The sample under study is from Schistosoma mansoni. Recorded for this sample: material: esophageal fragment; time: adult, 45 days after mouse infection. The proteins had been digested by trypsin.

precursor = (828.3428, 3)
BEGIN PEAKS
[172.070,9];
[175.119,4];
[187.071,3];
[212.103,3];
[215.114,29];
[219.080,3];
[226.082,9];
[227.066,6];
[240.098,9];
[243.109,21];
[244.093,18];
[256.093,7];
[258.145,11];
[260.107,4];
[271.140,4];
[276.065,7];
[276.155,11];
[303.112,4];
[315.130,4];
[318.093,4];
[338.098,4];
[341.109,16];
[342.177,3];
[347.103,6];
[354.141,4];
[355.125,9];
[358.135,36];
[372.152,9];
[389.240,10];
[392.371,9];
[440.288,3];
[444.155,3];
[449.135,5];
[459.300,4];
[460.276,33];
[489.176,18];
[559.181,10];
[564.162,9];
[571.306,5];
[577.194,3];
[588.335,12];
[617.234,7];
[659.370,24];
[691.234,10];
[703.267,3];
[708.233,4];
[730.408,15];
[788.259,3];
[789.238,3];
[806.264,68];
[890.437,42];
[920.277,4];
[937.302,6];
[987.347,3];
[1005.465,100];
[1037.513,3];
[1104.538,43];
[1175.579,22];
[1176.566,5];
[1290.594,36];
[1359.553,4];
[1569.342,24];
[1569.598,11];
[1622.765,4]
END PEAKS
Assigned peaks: y2 +EK at 276.155, y3 +L at 389.240, y4 +A at 460.276, y5 +Q at 588.335, y6 +A at 659.370, y7 +A at 730.408, y8 +C(+57.02) at 890.437, y9 +D at 1005.465, y10 +V at 1104.538, y11 +A at 1175.579, y12 +D at 1290.594, b1 +(+57.02)-N at 172.070, b2 +A at 243.109, b3 +D at 358.135, b4 +M at 489.176, b6 +SD at 691.234, b7 +D at 806.264, b8 +M at 937.302, y2-H2O at 258.145, y5-NH3 at 571.306, b2-NH3 at 226.082, b3-NH3 at 341.109, b5-NH3 at 559.181, b7-H2O at 788.259, b7-NH3 at 789.238, b8-NH3 at 920.277, a2 at 215.114, AD internal at 187.071, MS internal at 219.080, QD internal at 244.093, MQ internal at 260.107, AAQ internal at 271.140, DC(+57.02) internal at 276.065, C(+57.02)AA internal at 303.112, QDA internal at 315.130, SDD internal at 318.093, AAQA internal at 342.177, DC(+57.02)A internal at 347.103, QQD internal at 372.152, DMSD internal at 449.135
Putative IDs:
* (+57.02)-NADMSDDMQQDAVDC(+57.02)AAQALEK 0.85
Formula: C96H155N29O42S3; Calculated mass: 2482.0047 Da; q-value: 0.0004; Measured neutral mass: 2482.007 Da; Stretches of unproven order: S5-D6, E21-K22